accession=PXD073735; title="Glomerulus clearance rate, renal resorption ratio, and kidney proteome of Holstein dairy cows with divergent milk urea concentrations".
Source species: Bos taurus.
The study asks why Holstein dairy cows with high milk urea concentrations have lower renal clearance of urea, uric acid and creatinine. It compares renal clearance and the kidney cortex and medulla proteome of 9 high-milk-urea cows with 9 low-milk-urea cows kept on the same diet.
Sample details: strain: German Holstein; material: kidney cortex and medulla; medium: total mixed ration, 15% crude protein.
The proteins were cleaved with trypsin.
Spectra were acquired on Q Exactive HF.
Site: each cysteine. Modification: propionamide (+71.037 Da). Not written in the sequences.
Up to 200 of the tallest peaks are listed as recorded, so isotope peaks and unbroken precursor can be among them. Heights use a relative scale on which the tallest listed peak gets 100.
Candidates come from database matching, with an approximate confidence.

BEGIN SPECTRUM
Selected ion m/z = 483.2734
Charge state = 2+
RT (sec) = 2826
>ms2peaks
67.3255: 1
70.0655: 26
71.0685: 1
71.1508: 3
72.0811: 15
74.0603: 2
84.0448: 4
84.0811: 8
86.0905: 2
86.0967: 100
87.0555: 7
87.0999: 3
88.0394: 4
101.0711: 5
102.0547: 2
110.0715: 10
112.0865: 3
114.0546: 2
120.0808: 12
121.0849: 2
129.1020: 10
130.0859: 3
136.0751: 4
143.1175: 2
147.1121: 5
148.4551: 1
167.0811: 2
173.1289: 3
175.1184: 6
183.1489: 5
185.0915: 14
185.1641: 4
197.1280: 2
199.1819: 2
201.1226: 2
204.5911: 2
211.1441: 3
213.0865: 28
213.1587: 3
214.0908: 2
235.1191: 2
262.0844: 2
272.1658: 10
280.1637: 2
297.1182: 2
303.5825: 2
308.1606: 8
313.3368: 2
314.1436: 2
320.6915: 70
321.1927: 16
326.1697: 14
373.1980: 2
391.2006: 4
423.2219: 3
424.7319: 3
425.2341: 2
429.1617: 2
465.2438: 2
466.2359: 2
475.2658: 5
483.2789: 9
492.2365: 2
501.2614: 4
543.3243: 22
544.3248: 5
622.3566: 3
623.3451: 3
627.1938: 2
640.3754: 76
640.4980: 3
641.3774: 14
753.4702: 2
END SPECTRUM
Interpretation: DPLPPIASR
Estimated probability: 0.90
Other contenders: none close
Modifications: none | Calculated mass: 964.5342 Da | Explained intensity: 71% | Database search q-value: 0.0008 | From protein: Large ribosomal subunit protein mL37 (MRPL37, A4FUC0) | Protein positions: 234-242 | Organism: Bos taurus | Neutral mass: 964.532 Da | Stretches of unproven order: D1-P2, P5-S8
Assigned peaks:
mz,ion
70.0655,imm P
71.0685,imm P isotope
86.0967,imm L/I
87.0999,imm L/I isotope
88.0394,a1
112.0865,imm R-NH3
175.1184,y1
183.1489,internal PL-CO
185.0915,a2
211.1441,internal PL
213.0865,b2
214.0908,b2 isotope
272.1658,y5++
308.1606,b3-H2O
320.6915,y6++
321.1927,y6++ isotope
326.1697,b3
423.2219,b4
543.3243,y5
544.3248,y5 isotope
623.3451,y6-NH3
640.3754,y6
641.3774,y6 isotope